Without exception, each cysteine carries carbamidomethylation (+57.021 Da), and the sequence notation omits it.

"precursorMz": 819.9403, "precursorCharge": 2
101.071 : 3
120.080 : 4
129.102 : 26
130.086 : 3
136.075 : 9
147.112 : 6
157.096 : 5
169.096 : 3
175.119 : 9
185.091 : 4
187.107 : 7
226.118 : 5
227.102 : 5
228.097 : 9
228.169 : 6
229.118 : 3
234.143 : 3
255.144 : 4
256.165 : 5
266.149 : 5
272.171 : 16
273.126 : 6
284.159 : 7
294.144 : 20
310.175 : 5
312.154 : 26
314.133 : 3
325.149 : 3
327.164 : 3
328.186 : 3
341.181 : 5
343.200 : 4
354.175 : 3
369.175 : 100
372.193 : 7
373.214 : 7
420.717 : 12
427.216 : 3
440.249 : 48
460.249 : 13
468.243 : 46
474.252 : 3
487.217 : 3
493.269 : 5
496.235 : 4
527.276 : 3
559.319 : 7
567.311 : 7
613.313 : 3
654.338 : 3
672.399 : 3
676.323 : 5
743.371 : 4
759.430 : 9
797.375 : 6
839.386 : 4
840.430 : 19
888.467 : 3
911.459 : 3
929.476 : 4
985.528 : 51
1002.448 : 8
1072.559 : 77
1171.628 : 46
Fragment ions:
* 101.07 = imm(Q)
* 129.10 = int(VG-CO)
* 157.10 = int(VG)
* 169.10 = int(VS-H2O)
* 175.12 = y(1)
* 185.09 = a(2)
* 187.11 = int(VS)
* 227.10 = int(PE)
* 255.14 = y(2)-NH3
* 256.17 = int(VGV)
* 272.17 = y(2)
* 284.16 = a(3)
* 294.14 = b(3)-H2O
* 312.15 = b(3)
* 314.13 = int(SPE)
* 341.18 = a(4)
* 369.18 = b(4)
* 373.21 = y(3)
* 427.22 = int(PESL)
* 440.25 = a(5)
* 460.25 = y(4)
* 468.24 = b(5)
* 493.27 = y(9)^2
* 559.32 = y(5)
* 567.31 = b(6)
* 613.31 = int(PESLVS)
* 654.34 = b(7)
* 672.40 = y(6)
* 759.43 = y(7)
* 888.47 = y(8)
* 985.53 = y(9)
* 1072.56 = y(10)
* 1171.63 = y(11)
Top hit: (-17.03)-QTVGVVSPESLVSTPR
ID confidence: 99%
Runners-up: none
Modified residues: cyclisation to pyroglutamate on the N-terminus
Theoretical neutral mass: 1637.8625 Da
Matched intensity: 78%
Source protein: Anillin (ANLN, Q9NQW6)
Location: 615-630
Species: Homo sapiens

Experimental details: Biological source: Homo sapiens. Sample details: run type: fraction series; material: post-mortem brain tissue; clinical group: dementia; fraction: ERLIC fraction 08. Fragmentation was done with HCD.